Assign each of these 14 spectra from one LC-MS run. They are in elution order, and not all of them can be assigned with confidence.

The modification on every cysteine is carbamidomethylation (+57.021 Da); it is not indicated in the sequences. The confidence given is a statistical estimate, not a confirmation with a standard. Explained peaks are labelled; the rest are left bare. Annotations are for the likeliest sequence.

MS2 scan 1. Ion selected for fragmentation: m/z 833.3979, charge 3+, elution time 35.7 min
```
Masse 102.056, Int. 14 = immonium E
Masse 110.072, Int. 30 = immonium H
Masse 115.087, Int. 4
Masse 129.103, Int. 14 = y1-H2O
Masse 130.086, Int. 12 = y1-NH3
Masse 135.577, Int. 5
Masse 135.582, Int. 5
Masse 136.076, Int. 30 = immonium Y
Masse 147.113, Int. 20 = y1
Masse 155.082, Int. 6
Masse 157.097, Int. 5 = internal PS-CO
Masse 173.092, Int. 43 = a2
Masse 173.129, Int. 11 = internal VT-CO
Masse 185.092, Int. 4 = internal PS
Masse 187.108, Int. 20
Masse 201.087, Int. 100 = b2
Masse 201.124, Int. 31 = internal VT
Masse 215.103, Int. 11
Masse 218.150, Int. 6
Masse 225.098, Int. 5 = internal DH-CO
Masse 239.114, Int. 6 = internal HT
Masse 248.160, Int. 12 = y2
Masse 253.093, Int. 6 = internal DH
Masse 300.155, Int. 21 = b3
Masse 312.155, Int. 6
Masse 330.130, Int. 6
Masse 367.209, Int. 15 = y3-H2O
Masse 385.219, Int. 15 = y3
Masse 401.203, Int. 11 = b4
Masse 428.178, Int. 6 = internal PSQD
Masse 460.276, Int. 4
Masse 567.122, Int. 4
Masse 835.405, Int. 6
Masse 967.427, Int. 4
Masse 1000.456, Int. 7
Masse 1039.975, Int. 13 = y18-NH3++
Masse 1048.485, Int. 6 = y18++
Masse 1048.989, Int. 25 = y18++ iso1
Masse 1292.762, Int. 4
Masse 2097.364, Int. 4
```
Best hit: AEVTPSQDGNRTFSYTLEDHTK selected as M+2
ID confidence: possible
Other possibilities: AEVTPSQDGN[Deamidated]RTFSYTLEDHTK selected as M+1, possible
A deamidated peptide is hard to tell from a heavier isotope of the unmodified one.

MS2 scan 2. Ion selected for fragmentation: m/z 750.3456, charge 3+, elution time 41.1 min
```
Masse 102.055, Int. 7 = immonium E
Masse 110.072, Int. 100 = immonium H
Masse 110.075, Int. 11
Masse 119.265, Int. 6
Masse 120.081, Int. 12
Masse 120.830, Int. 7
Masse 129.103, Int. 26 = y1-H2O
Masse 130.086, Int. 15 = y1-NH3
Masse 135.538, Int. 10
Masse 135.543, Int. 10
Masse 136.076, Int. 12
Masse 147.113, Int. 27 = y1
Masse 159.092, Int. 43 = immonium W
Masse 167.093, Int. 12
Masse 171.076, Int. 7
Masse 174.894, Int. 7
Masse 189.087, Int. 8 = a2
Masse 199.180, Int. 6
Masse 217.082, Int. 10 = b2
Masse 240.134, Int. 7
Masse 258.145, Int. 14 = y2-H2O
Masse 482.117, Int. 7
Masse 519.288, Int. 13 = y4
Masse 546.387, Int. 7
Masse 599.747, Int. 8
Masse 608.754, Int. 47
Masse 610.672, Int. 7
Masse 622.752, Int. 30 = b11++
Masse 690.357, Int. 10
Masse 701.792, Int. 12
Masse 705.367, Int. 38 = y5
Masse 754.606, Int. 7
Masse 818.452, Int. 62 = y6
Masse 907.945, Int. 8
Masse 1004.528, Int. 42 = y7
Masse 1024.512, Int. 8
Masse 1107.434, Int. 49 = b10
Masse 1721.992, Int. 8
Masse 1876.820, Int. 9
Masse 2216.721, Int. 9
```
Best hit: SECSRAEETGHWLWSREK selected as M+1
ID confidence: probable
Other possibilities: n/a
Modified residues: only the fixed ones
Matched intensity: 66%
Order not shown by the fragments: S1-E2, C3-G10, S15-E17

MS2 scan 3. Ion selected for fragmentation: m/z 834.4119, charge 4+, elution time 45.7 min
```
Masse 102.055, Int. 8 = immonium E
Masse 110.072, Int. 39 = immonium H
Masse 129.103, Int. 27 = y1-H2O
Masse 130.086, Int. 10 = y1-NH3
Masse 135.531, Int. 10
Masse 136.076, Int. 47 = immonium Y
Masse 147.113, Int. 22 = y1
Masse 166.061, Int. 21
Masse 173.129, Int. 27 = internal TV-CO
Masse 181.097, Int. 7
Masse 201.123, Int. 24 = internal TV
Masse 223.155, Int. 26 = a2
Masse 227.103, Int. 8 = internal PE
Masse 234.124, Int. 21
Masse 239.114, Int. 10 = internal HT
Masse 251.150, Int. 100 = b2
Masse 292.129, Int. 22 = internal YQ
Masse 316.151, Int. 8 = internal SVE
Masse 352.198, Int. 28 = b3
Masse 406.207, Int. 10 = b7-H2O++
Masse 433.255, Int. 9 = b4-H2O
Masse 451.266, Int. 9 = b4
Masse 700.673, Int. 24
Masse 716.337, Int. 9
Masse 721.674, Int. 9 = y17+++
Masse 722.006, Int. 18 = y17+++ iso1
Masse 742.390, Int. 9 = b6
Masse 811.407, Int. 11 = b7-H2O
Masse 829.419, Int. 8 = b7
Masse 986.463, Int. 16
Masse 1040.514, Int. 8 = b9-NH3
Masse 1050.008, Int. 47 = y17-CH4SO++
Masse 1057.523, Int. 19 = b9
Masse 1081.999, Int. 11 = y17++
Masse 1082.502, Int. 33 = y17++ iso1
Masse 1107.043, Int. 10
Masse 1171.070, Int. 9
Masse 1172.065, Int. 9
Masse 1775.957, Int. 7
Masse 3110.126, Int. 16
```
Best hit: LHTVYQSVELPETHQM[Oxidation]LRQTCRDFAEK selected as M+2
ID confidence: probable
Other possibilities: n/a
Modified residues: oxidation on M16
Matched intensity: 79%
Order not shown by the fragments: L1-H2, Y5-Q6, V8-E9, P11-E26

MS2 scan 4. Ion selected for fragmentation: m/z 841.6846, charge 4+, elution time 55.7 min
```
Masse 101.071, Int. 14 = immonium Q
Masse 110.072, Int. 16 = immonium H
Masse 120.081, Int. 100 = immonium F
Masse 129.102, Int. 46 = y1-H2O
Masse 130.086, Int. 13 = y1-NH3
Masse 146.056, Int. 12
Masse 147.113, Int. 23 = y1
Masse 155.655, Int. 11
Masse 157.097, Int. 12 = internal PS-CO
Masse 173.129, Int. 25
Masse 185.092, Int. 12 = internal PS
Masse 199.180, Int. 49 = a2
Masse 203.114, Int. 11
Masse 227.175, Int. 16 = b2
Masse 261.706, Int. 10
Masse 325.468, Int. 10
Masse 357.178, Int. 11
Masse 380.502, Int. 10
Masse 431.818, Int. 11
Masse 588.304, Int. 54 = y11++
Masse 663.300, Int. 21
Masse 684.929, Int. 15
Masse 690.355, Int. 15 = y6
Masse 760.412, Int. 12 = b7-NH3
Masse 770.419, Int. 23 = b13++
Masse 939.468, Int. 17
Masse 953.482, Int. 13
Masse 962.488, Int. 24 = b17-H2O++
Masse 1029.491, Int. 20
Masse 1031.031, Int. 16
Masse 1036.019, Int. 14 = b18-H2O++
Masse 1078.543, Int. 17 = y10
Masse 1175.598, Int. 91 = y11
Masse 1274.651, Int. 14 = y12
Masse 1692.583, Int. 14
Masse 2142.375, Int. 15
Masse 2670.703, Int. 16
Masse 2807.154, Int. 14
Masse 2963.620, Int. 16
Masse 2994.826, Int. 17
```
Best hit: LLGELHNLRDQHLNNSSFVPSTSLQRSGDK selected as M+1
ID confidence: possible
Other possibilities: LLGELHNLRDQHLNN[Deamidated]SSFVPSTSLQRSGDK, unlikely; LLGELHNLRDQHLN[Deamidated]NSSFVPSTSLQRSGDK, unlikely
A deamidated peptide is hard to tell from a heavier isotope of the unmodified one.

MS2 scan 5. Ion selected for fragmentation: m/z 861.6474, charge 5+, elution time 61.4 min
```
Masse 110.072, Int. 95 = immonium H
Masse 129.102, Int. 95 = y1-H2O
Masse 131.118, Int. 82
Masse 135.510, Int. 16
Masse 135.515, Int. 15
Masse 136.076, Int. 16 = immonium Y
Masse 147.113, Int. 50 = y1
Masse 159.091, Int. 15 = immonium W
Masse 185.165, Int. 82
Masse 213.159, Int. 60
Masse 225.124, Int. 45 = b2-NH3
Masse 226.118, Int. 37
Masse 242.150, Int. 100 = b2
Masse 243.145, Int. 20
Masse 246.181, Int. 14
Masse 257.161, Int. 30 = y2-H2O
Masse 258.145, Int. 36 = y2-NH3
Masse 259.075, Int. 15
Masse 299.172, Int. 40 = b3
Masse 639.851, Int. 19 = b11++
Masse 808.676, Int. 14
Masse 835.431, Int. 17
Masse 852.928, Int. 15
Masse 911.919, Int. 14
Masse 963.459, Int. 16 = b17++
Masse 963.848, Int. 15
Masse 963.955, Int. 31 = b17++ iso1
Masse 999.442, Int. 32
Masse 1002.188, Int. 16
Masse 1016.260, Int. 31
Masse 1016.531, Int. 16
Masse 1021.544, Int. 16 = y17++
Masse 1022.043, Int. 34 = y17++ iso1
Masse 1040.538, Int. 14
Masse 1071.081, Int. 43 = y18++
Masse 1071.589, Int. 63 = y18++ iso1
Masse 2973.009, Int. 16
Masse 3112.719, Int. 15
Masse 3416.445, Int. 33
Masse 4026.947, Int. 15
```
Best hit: LQGLNKPVYHQLSDCGDHVVIINTRHIAFSGNKWEQK selected as M+2
ID confidence: possible
Other possibilities: n/a

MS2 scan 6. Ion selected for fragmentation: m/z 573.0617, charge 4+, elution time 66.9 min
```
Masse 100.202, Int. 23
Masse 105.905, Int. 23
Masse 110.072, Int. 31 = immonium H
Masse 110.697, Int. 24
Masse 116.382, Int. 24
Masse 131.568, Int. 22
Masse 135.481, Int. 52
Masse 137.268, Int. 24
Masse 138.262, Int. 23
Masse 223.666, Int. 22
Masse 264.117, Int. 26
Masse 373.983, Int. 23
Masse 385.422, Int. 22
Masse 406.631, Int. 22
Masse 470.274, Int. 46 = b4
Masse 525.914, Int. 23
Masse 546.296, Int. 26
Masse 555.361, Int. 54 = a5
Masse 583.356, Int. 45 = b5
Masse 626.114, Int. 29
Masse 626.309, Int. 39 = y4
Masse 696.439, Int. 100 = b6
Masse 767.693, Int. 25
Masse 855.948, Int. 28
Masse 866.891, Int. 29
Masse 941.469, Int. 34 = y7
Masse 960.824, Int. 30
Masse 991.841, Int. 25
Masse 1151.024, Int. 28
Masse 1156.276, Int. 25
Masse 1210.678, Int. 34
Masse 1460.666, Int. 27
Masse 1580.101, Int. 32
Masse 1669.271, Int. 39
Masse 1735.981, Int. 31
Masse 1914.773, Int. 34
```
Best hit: AIREILVNQTAHMLACYRK selected as M+2
ID confidence: probable
Other possibilities: n/a
Modified residues: only the fixed ones
Matched intensity: 31%
Order not shown by the fragments: A1-E4, V7-H12, M13-A15, C16-K19

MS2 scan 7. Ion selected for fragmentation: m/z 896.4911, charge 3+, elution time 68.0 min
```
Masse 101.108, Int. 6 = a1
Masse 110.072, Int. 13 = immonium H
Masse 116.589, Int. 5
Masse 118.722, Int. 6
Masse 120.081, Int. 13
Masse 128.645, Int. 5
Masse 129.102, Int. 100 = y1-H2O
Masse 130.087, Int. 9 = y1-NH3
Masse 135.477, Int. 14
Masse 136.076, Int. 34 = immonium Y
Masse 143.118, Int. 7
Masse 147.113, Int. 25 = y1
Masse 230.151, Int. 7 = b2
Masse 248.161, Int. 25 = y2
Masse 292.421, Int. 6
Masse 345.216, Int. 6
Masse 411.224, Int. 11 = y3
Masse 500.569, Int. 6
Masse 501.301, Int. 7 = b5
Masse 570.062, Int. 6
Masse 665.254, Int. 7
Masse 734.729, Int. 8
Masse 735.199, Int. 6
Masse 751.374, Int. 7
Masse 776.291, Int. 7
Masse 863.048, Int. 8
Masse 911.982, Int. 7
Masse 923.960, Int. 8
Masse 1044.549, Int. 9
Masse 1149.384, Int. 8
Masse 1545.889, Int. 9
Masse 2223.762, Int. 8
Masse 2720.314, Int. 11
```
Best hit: KTTGLVGLAVCDTPHERLTILYTK selected as M+1
ID confidence: possible
Other possibilities: n/a

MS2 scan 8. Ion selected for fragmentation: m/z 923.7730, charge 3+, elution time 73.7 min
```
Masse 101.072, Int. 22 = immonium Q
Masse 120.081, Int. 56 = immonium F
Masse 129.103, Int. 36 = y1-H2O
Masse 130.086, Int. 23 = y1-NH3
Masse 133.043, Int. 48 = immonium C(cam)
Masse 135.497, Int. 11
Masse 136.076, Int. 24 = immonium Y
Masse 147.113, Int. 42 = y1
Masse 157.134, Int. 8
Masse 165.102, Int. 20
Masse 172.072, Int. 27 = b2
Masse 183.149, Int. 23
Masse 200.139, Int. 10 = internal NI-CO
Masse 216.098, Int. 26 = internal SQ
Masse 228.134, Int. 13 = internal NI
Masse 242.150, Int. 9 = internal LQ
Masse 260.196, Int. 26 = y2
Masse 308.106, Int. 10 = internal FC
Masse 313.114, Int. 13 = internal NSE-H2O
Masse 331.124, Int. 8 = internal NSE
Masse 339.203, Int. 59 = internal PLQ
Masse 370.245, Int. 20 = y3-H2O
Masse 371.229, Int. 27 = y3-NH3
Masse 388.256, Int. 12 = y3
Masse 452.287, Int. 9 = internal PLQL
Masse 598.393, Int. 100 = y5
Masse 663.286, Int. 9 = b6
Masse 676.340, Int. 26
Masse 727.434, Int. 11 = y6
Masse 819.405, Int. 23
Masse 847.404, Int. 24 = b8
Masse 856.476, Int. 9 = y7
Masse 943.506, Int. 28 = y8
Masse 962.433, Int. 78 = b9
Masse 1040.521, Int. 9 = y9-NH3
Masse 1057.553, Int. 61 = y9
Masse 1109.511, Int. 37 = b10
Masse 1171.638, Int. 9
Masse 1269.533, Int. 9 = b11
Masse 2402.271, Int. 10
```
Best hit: NGDGYRALDFCSQNINSEEPLQLK selected as M+1
ID confidence: confident
Other possibilities: n/a
Modified residues: only the fixed ones
Matched intensity: 87%
Order not shown by the fragments: N1-G2, D3-R6, A7-L8, S12-I15, P20-L21

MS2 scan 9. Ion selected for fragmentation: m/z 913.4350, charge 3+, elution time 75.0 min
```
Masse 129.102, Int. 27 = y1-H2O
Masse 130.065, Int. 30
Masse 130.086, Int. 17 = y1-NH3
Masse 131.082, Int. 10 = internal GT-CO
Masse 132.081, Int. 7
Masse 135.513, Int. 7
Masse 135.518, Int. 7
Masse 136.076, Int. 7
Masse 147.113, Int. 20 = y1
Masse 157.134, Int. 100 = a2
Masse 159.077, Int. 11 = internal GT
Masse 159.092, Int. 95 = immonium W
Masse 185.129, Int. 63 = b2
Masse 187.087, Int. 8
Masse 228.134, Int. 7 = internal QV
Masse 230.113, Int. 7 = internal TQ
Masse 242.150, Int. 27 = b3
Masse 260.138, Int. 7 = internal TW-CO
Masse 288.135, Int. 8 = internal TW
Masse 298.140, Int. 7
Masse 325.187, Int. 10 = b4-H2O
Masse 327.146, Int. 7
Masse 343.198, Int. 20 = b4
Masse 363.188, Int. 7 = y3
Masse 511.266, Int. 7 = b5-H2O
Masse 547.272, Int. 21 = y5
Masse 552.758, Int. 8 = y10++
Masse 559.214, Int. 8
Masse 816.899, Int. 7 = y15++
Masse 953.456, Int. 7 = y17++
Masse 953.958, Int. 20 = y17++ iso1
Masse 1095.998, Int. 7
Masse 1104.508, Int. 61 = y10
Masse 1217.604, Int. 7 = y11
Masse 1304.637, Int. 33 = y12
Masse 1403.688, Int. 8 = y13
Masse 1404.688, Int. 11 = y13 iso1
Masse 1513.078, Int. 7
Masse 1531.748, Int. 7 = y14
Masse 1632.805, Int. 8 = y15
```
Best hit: ALGTWSTDSWTQVSLPCRGSPSSEK selected as M+1
ID confidence: confident
Other possibilities: n/a
Modified residues: only the fixed ones
Matched intensity: 86%
Order not shown by the fragments: A1-L2, W5-D8, S9-W10, P16-S20, P21-S22, S23-E24

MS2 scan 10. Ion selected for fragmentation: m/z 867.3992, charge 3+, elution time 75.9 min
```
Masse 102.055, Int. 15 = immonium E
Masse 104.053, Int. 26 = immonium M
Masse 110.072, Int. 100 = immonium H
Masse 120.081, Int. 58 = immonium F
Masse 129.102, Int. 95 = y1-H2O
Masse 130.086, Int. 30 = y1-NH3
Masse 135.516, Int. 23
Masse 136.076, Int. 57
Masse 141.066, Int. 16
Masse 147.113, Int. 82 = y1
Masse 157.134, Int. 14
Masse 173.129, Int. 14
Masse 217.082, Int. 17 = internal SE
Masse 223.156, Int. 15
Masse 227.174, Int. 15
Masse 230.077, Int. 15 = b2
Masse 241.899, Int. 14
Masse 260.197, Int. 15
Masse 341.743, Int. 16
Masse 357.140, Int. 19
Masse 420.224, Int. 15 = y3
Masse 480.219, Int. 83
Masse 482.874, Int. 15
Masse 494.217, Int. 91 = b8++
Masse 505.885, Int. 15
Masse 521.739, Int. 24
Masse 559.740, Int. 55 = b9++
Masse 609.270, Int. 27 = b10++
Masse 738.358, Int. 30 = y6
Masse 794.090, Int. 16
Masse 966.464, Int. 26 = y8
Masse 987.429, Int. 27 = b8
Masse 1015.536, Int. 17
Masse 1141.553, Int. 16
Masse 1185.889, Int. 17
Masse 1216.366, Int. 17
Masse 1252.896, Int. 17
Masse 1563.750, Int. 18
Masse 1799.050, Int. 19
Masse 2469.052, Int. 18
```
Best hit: NDFTTRDHMVVTSELDFGNSWK selected as M+1
ID confidence: probable
Other possibilities: n/a
Modified residues: none
Matched intensity: 58%
Order not shown by the fragments: N1-D2, F3-H8, V11-E14, L15-D16, F17-N19, S20-W21

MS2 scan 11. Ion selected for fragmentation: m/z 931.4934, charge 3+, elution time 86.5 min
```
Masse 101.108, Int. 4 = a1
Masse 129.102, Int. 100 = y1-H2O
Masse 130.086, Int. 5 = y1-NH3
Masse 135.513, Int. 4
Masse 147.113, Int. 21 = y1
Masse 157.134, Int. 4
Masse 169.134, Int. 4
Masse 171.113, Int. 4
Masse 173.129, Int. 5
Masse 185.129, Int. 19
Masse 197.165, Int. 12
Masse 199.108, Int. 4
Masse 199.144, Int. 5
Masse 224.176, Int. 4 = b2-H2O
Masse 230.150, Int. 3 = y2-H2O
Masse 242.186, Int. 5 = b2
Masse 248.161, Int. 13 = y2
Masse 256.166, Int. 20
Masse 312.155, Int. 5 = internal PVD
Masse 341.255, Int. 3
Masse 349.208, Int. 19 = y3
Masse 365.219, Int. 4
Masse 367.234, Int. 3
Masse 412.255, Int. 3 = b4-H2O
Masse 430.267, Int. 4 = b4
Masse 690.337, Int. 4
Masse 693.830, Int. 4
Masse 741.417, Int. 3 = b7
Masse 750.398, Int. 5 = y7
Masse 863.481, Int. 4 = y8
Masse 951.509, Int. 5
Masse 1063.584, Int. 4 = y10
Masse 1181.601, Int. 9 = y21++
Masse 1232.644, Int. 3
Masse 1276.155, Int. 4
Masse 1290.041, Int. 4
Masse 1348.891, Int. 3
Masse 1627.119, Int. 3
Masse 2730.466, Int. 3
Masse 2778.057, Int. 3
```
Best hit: KISTPVDVNNREMMLSIINSSITTK selected as M+1
ID confidence: likely
Other possibilities: KISTPVDVNN[Deamidated]REMMLSIINSSITTK, unlikely; KISTPVDVN[Deamidated]NREMMLSIINSSITTK, unlikely

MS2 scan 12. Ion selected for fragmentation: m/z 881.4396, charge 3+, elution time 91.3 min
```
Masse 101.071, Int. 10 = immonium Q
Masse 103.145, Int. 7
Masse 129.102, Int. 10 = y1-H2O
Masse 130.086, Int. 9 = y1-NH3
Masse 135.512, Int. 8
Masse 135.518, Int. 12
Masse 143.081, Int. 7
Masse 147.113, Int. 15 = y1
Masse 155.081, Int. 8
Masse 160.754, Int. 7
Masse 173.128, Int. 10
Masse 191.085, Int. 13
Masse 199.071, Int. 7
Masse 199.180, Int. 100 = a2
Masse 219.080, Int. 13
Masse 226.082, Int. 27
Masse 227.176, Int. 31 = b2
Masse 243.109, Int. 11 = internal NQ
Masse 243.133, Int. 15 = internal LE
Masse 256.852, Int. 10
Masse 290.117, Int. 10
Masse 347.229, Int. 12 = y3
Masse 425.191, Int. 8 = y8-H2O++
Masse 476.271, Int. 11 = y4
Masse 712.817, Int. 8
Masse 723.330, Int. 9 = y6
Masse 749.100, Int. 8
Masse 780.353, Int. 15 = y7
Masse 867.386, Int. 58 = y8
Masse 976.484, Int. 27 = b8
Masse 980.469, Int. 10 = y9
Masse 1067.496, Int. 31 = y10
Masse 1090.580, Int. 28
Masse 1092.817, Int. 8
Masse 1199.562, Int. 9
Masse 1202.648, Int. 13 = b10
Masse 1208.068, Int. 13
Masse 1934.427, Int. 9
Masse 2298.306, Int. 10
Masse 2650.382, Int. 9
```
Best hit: LIAEMDRFLLENQSLSGSCESLK selected as M+2
ID confidence: likely
Other possibilities: LIAEMDRFLLEN[Deamidated]QSLSGSCESLK selected as M+1, unlikely
A deamidated peptide is hard to tell from a heavier isotope of the unmodified one.

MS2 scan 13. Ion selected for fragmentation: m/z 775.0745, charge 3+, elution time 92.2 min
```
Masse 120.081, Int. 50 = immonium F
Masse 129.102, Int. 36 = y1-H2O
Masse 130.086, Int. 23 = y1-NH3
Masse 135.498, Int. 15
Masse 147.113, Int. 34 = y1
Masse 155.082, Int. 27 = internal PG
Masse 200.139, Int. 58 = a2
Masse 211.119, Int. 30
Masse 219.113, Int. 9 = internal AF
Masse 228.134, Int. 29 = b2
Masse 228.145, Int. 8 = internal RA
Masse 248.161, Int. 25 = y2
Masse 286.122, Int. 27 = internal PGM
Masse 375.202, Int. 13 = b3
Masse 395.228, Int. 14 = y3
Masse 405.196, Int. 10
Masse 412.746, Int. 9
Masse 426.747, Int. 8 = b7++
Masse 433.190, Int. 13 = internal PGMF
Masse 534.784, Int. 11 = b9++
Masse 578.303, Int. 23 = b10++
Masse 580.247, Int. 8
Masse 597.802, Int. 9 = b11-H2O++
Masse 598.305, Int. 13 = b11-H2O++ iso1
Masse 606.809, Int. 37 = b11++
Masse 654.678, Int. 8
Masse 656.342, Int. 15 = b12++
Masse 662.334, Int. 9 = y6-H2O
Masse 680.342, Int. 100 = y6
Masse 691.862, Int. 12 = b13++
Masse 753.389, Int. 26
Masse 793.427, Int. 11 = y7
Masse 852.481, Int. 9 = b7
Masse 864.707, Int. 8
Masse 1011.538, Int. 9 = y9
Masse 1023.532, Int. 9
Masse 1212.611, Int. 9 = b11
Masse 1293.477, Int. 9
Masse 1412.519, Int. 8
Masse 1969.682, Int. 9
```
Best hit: NLFHRAISESGVAFIPGMFTK selected as M+1
ID confidence: confident
Other possibilities: n/a
Modified residues: none
Matched intensity: 81%
Order not shown by the fragments: N1-L2, H4-I7, S8-E9, P16-M18

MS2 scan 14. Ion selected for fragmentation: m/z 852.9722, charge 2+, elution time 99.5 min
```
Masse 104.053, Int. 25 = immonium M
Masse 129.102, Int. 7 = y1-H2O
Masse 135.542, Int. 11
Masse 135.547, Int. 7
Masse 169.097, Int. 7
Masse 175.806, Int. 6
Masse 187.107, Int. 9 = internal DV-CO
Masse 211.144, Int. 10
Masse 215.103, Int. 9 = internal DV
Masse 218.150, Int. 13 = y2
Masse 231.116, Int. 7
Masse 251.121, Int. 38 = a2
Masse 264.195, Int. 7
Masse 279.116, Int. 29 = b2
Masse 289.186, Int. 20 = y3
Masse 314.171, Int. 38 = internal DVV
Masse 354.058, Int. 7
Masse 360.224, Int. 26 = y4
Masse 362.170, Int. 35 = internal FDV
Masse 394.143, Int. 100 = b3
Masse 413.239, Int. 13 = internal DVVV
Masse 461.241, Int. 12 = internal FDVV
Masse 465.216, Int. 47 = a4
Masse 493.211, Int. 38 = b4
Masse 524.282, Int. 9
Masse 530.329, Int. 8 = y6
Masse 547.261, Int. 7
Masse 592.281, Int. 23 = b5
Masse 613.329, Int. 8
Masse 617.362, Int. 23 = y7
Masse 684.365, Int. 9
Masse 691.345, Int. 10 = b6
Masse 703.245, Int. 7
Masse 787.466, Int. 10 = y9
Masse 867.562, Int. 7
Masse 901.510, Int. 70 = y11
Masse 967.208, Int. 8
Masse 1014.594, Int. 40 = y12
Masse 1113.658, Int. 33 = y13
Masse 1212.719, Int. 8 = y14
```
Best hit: MFDVVVIGGGISGLAAAK
ID confidence: confident
Other possibilities: n/a
Modified residues: none
Matched intensity: 86%
Order not shown by the fragments: M1-F2, G10-I11, G13-L14, A17-K18

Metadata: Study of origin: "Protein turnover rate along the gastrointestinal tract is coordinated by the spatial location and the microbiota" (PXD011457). Organism of origin: Mus musculus. The proteins were cleaved with trypsin. The method of fragmentation was HCD.